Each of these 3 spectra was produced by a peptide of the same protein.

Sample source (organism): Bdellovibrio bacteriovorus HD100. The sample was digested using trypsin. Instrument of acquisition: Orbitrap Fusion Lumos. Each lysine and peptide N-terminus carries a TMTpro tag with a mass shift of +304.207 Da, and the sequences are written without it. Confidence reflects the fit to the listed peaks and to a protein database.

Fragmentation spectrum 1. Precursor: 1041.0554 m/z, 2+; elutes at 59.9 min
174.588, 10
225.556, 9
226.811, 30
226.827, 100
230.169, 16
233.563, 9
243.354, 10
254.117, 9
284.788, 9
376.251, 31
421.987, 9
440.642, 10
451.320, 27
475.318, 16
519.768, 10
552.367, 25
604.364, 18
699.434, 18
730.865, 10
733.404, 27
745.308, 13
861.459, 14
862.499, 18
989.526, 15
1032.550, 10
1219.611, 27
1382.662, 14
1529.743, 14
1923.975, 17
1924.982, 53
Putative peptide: AVEEQQTEYFTK
Confidence: 99%
Ion assignments:
m/z 451.32: y1
m/z 552.37: y2
m/z 699.43: y3
m/z 862.50: y4
m/z 376.25: b1
m/z 475.32: b2
m/z 604.36: b3
m/z 733.40: b4
m/z 861.46: b5
m/z 989.53: b6
m/z 1219.61: b8
m/z 1382.66: b9
m/z 1529.74: b10
m/z 730.87: y9-NH3^2+
m/z 1032.55: precursor-NH3^2+

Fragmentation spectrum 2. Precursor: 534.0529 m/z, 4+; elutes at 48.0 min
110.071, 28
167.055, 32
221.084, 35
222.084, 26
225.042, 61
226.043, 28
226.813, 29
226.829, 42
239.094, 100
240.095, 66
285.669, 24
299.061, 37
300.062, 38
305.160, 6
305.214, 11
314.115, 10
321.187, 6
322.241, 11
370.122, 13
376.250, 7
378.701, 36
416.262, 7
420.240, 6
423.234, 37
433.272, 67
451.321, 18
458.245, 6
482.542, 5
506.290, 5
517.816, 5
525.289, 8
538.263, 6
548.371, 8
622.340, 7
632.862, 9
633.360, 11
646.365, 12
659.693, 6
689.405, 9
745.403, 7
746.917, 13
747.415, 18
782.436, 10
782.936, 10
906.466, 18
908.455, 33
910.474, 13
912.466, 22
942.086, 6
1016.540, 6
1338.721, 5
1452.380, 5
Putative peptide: QHADLTEAKDQLR
Confidence: 99%
Ion assignments:
m/z 416.26: y3
m/z 517.82: y6^2+
m/z 632.86: y8^2+
m/z 689.41: y9^2+
m/z 746.92: y10^2+
m/z 782.44: y11^2+
m/z 433.27: b1
m/z 285.67: b2^2+
m/z 321.19: b3^2+
m/z 378.70: b4^2+
m/z 110.07: imm(H)
m/z 305.21: tag ion
m/z 633.36: y8^2+ isotope
m/z 747.42: y10^2+ isotope
m/z 782.94: y11^2+ isotope

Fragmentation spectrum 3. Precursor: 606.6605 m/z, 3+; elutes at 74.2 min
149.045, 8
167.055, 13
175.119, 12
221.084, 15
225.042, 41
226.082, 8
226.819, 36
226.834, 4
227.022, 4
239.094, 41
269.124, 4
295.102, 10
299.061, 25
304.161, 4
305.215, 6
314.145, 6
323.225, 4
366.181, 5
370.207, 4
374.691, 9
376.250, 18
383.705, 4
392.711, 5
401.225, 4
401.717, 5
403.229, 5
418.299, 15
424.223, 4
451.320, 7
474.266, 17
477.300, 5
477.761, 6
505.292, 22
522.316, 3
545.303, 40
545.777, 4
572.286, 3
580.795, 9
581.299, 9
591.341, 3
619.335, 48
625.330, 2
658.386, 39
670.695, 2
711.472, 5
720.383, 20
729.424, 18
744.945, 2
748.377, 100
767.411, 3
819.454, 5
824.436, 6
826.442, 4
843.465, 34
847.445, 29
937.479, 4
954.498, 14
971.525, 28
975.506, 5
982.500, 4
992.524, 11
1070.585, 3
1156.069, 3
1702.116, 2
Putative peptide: AENEVQNALAAVER
Confidence: 99%
Ion assignments:
m/z 175.12: y1
m/z 304.16: y2
m/z 403.23: y3
m/z 474.27: y4
m/z 545.30: y5
m/z 658.39: y6
m/z 729.42: y7
m/z 843.47: y8
m/z 971.53: y9
m/z 1070.59: y10
m/z 376.25: b1
m/z 505.29: b2
m/z 619.34: b3
m/z 748.38: b4
m/z 847.45: b5
m/z 975.51: b6
m/z 826.44: y8-NH3
m/z 954.50: y9-NH3
m/z 477.30: a2
m/z 591.34: a3
m/z 720.38: a4
m/z 819.45: a5
m/z 314.15: int QNA
m/z 370.21: int NALA
m/z 305.22: tag ion

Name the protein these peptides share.
Chromosome partition protein Smc (smc, Q6MNS9).

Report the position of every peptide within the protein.
AVEEQQTEYFTK (285-296), AENEVQNALAAVER (750-763), QHADLTEAKDQLR (1020-1032).

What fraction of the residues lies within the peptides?
39/1195 residues (3%).